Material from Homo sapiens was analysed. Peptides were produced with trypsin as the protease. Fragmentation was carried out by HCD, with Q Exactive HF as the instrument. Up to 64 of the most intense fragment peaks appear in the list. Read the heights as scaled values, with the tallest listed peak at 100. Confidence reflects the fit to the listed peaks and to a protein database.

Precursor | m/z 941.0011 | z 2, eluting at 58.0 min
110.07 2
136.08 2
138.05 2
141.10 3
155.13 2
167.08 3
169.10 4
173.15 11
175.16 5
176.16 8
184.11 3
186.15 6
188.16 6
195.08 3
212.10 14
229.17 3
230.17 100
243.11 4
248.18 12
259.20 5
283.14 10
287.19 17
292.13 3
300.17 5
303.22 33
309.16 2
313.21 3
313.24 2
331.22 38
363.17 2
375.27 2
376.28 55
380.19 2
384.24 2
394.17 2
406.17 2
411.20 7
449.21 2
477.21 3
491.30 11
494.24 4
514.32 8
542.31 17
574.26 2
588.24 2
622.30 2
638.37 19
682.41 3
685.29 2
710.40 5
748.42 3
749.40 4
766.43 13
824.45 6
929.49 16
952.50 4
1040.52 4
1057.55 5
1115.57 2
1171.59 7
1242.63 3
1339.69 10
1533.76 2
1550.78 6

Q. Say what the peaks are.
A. 376.28 [y1 +K[TMT6plex]] | 491.30 [y2 +D] | 638.37 [y3 +F] | 766.43 [y4 +Q] | 929.49 [y5 +Y] | 1057.55 [y6 +Q] | 1171.59 [y7 +N] | 1242.63 [y8 +A] | 1339.69 [y9 +P] | 1550.78 [y11 +PN] | 331.22 [b1 +[TMT6plex]-T] | 542.31 [b3 +PN] | 710.40 [b5 +PA] | 824.45 [b6 +N] | 952.50 [b7 +Q] | 1115.57 [b8 +Y] | 748.42 [y4-H2O] | 749.40 [y4-NH3] | 1040.52 [y6-NH3] | 1533.76 [y11-NH3] | 303.22 [a1] | 514.32 [a3] | 682.41 [a5] | 141.10 [int. PA-CO] | 169.10 [int. PA] | 184.11 [int. PN-CO] | 212.10 [int. PN] | 243.11 [int. NQ] | 283.14 [int. NPA] | 292.13 [int. QY] | 309.16 [int. PNP] | 380.19 [int. PNPA] | 406.17 [int. NQY] | 411.20 [int. PANQ] | 477.21 [int. ANQY] | 494.24 [int. PNPAN] | 574.26 [int. PANQY] | 622.30 [int. PNPANQ] | 136.08 [imm Y] | 230.17 [whole tag]

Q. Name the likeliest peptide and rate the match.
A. [TMT6plex]-TPNPANQYQFDK[TMT6plex] (prob. 99%)

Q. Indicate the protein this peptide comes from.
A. THO complex subunit 5 (THOC5, Q13769), residues 413 to 424.

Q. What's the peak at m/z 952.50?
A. The annotation at m/z 952.50 is b7, which stands for the first 7 residues (TPNPANQ), charge 1+.